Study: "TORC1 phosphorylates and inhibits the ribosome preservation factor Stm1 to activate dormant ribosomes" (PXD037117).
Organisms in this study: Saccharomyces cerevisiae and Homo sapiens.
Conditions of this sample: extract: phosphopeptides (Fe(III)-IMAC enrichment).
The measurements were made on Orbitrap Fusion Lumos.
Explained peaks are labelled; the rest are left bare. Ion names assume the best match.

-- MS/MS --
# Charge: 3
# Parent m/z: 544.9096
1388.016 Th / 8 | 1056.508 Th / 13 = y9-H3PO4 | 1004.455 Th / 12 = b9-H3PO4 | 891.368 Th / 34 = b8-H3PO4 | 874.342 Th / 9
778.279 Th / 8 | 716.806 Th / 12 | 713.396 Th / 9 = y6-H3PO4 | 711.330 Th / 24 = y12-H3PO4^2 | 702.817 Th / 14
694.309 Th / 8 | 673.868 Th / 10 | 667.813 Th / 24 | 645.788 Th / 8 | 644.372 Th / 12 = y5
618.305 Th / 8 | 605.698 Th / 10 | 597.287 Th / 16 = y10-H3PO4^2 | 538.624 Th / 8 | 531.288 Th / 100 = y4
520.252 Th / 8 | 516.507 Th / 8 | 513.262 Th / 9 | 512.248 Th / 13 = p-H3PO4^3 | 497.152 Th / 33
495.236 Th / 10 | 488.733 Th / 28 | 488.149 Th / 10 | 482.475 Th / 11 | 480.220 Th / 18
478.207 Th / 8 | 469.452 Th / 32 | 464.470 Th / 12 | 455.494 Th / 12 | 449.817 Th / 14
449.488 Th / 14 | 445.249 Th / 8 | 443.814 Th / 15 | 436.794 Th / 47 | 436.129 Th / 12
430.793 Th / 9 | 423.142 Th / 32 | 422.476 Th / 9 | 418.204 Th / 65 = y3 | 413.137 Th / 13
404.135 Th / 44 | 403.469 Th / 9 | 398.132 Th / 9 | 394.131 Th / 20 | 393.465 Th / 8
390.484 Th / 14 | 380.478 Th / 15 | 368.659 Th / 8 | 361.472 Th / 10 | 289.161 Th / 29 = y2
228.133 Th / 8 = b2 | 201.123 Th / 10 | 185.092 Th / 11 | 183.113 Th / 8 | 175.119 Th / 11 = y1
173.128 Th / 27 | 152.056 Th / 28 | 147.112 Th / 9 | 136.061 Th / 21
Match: INNHNNDS(+79.97)ILENR (99%)
PTMs: phosphorylation on S8; Calculated monoisotopic mass: 1631.7053 Da; Bonds covered: 6 of 12; Neutral mass: 1631.707 Da; Order not fixed by the main ion series: I1-N2, N3-S8